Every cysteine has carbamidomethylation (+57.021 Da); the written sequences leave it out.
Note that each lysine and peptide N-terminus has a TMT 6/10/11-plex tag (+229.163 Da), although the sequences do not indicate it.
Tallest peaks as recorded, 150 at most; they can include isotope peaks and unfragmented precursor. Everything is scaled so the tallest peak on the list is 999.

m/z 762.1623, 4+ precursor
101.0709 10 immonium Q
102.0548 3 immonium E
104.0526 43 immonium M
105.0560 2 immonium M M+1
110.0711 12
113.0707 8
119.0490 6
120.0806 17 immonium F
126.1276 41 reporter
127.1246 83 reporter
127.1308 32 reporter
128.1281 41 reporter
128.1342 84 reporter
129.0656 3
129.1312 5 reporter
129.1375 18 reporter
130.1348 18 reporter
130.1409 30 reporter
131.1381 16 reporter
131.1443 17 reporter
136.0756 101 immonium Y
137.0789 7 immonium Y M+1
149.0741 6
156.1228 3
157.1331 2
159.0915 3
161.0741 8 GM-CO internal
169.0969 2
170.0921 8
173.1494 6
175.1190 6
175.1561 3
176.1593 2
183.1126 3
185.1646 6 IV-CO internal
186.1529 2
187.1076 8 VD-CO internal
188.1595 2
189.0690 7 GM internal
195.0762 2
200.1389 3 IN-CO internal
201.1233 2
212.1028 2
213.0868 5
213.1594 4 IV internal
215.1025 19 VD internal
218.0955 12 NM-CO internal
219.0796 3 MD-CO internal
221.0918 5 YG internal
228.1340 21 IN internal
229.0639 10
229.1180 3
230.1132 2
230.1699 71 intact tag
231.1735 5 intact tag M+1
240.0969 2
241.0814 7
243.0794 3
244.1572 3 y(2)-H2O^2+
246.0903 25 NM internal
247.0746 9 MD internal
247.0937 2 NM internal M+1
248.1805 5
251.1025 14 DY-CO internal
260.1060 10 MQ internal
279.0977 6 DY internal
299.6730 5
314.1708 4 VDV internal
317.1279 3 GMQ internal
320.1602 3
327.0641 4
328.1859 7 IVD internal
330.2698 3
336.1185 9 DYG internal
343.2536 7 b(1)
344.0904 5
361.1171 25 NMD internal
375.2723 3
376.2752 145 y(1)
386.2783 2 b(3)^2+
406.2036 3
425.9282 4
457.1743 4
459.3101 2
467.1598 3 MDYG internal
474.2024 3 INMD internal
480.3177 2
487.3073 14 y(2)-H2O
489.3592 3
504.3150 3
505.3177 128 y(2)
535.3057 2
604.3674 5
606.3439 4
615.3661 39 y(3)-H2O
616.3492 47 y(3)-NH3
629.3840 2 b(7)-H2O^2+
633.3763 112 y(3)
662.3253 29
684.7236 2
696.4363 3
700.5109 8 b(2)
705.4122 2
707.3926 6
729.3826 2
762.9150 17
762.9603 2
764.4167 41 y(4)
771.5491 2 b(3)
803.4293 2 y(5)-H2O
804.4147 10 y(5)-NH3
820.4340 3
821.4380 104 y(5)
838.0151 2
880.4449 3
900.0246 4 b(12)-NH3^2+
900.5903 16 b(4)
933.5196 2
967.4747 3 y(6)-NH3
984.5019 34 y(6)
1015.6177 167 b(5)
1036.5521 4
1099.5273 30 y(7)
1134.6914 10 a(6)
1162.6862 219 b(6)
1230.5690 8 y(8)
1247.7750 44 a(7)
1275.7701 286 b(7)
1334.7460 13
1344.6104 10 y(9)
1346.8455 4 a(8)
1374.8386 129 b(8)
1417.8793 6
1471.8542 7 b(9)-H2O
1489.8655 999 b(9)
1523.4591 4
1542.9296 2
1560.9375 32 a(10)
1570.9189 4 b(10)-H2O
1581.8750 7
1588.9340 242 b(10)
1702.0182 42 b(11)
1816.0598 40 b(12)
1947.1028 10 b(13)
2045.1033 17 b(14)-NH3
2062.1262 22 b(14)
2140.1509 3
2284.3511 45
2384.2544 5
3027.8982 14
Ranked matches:
1. LKAEDFIVDVINMDYGMQEK 0.99
Modified residues: only the fixed ones
Elemental formula: C128[13C]12H224N27[15N]3O40S2
Calculated monoisotopic mass: 3044.6171 Da
Precursor error: +1.0 ppm
Backbone bonds with an ion: 19 of 19
Protein match: Deoxynucleoside triphosphate triphosphohydrolase SAMHD1 (SAMHD1, Q9Y3Z3)
Position in protein: 493-512
Stretches of unproven order: none

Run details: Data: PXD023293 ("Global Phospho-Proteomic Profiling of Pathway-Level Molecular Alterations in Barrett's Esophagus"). Derived from Homo sapiens. Recorded for this sample: material: esophageal biopsy; multiplexed: Barrett's esophagus, paired adjacent normal and non-Barrett's control biopsies. Enzyme: trypsin. Spectra were acquired on Q Exactive HF-X. Fragments with a clear isotope pattern were recalculated as singly charged ions.